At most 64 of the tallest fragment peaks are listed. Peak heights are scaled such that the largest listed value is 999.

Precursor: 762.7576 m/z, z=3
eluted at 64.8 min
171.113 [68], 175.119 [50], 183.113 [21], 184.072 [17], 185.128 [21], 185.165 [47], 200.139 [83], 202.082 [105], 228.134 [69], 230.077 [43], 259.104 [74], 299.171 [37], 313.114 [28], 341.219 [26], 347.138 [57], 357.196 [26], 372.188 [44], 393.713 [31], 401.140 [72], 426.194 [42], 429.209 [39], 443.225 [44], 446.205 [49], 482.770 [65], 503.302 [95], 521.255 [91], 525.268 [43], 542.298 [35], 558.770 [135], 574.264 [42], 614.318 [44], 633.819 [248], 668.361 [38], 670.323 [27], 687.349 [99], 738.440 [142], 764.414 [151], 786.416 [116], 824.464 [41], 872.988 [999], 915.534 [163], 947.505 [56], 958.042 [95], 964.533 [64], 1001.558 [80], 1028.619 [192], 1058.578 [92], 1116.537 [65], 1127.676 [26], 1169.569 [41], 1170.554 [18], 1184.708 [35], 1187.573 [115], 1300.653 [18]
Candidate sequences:
1. AVNSGLPGDTALLLPPSPRPSAR: fairly confident, 90%
Formula: C100H168N30O31 | Order not shown by the fragments: A1-V2, G8-D9, T10-L14, P15-A22
Assignments:
m/z 872.988: y17 2+
m/z 738.440: y14 2+
m/z 202.082: internal-NS
m/z 958.042: y19 2+
m/z 1058.578: y21 2+
m/z 1001.558: y20 2+
m/z 259.104: internal-NSG
m/z 171.113: b2
m/z 482.770: y9 2+
m/z 964.533: y9
m/z 947.505: y9-NH3
m/z 175.119: y1
m/z 372.188: b4
m/z 525.268: b6-NH3
m/z 824.464: y16 2+
m/z 429.209: b5
m/z 542.298: b6
m/z 185.128: internal-AL
m/z 184.072: internal-NS-H2O

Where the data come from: Sample organism: Mus musculus. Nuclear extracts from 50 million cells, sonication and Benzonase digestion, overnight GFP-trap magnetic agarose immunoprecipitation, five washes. Sample conditions: material: nuclear extract; extract: GFP-trap immunoprecipitate. Digestion was done with trypsin. Fragmentation was carried out by HCD, with Q Exactive HF-X as the instrument.